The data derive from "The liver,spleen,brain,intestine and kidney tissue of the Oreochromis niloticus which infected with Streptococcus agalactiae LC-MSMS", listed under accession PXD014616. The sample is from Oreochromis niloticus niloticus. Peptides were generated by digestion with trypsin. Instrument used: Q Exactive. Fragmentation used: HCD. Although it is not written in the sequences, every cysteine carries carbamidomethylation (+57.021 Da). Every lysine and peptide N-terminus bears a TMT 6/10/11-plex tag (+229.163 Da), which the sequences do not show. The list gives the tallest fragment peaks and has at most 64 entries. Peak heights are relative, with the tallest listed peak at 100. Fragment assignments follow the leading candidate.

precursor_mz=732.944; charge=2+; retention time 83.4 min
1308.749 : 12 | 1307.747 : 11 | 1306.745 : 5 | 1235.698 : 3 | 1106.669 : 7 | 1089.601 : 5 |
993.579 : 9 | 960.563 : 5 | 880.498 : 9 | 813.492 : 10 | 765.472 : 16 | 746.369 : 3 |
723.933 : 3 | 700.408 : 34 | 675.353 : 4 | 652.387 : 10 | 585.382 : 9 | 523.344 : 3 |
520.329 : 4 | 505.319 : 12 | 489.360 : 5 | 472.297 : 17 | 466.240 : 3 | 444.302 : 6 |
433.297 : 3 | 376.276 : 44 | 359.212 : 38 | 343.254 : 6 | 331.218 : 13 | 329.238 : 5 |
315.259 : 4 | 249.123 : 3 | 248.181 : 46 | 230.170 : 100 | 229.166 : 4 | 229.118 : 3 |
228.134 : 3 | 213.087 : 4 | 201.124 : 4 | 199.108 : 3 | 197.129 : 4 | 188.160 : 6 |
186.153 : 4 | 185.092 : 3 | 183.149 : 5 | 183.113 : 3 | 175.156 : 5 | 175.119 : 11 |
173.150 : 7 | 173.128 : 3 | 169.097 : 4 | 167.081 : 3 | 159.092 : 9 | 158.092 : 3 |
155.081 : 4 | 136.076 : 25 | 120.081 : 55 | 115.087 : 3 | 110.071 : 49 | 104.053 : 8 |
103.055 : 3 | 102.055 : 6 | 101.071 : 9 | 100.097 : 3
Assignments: 102.055 [E immonium] | 120.081 [F immonium] | 201.124 [internal ID-CO] | 229.118 [internal ID] | 230.170 [tag ion] | 331.218 [a1] | 359.212 [b1] | 376.276 [y1] | 444.302 [a2] | 472.297 [b2] | 505.319 [y2] | 585.382 [b3] | 652.387 [y3] | 700.408 [b4] | 723.933 [prec-H2O(2+)] | 765.472 [y4] | 813.492 [b5] | 880.498 [y5] | 960.563 [b6] | 993.579 [y6] | 1089.601 [b7] | 1106.669 [y7]
Proposed peptide: EIIDLFEK, probability 90%
Modifications: only the fixed ones | Intensity explained: 57% | Bond coverage: 7 of 7 | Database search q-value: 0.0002 | Protein's organism: Oreochromis niloticus | Precursor neutral mass: 1463.873 Da | Order taken from the database: none